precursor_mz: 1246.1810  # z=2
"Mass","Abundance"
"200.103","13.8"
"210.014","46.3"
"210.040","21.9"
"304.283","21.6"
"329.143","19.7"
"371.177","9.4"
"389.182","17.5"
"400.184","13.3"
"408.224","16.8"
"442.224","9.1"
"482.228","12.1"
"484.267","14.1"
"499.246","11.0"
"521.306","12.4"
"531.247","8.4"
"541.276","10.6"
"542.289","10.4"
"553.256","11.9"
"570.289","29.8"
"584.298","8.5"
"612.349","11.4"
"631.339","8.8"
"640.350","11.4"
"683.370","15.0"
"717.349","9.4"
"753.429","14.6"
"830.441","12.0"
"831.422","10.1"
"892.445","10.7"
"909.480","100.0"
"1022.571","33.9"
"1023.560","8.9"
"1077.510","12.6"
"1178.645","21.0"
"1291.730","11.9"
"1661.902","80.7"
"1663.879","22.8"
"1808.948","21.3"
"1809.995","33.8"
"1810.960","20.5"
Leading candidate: AVAQEAIFPC[Carbamidomethyl]ILGVLPQYIFNK (prob. 90%)
Modifications: carbamidomethylation on C10 | Elemental formula: C118H183N27O30S | Intensity explained: 63% | Bonds covered: 10 of 21 | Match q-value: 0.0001 | Protein match: Eukaryotic translation initiation factor 5B (TGGT1_214270, S7UR99) | Location: 1012-1033 | Order not fixed by the main ion series: A1-E5, P9-I11, G13-V14, P16-Y18, F20-K22
Assignments:
- int(AQ), 200.10
- int(AQE), 329.14
- int(PQY), 389.18
- int(AQEA), 400.18
- y3, 408.22
- b5-NH3, 482.23
- b5, 499.25
- y4, 521.31
- int(PC[Carbamidomethyl]ILG), 541.28
- a6, 542.29
- b6-NH3, 553.26
- b6, 570.29
- int(PC[Carbamidomethyl]ILGV), 640.35
- b7, 683.37
- b8, 830.44
- y7-NH3, 892.45
- y7, 909.48
- y8, 1022.57
- y10, 1178.65
- y11, 1291.73
- y14, 1661.90
- y15, 1808.95

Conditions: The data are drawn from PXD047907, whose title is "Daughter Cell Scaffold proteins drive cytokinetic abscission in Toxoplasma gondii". Sample organism: Toxoplasma gondii GT1. Tachyzoite lysates immunoprecipitated with anti-HA (Protein A beads); inputs urea/trypsin digested, IPs digested with iST kit (Trypsin/LysC); nanoLC C18 90 min gradient on Q Exactive HF, DDA top20 HCD. Conditions of this sample: material: tachyzoites. Protein cleavage by trypsin.